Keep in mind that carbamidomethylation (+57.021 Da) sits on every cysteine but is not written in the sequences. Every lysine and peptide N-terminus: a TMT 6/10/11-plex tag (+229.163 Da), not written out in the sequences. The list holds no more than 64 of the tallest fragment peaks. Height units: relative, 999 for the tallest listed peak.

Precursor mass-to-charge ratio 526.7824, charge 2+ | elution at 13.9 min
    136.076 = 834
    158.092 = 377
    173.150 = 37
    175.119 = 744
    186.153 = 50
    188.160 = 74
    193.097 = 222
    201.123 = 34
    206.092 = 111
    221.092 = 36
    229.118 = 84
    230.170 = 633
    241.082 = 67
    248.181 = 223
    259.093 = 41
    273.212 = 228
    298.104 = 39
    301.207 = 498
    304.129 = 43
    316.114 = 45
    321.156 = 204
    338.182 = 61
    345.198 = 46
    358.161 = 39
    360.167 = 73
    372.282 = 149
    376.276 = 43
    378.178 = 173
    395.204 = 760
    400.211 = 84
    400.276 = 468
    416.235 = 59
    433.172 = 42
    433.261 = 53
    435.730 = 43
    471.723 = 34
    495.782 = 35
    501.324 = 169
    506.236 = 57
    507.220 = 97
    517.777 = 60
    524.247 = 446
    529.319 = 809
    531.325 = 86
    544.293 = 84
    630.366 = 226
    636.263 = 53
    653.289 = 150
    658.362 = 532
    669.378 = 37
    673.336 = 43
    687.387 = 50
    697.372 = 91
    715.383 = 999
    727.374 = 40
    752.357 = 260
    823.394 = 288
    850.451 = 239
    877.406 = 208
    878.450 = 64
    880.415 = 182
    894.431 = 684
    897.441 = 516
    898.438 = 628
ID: AVEEGYR
Reliability: 99%
Calculated monoisotopic mass: 1051.5501 Da
Cleavages seen: 6 of 6
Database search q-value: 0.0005
Source protein: Ephrin type-A receptor 5 (Epha5, P54757)
Residues: 892-898
Taxon: Rattus norvegicus
Precursor neutral mass: 1051.550 Da
Residues whose order the peaks leave open: none
Peak labels: 136.076: immonium Y, 158.092: y1-17, 175.119: y1, 193.097: internal GY-28, 201.123: internal VE-28, 221.092: internal GY, 229.118: internal VE, 230.170: cleaved tag, 241.082: internal EE-18, 259.093: internal EE, 273.212: a1, 298.104: internal EEG-18, 301.207: b1, 316.114: internal EEG, 321.156: y2-17, 338.182: y2, 358.161: internal VEE, 372.282: a2, 378.178: y3-17, 395.204: y3, 400.276: b2, 501.324: a3, 506.236: y4-18, 507.220: y4-17, 517.777: p-18^2, 524.247: y4, 529.319: b3, 630.366: a4, 636.263: y5-17, 653.289: y5, 658.362: b4, 687.387: a5, 697.372: b5-18, 715.383: b5, 752.357: y6, 850.451: a6, 878.450: b6

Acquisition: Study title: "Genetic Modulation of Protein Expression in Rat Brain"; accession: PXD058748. The biological source of the sample is Rattus norvegicus. Sample details: material: whole brain. For digestion, trypsin was used. The instrument in this experiment was Orbitrap Fusion; ions were fragmented by HCD.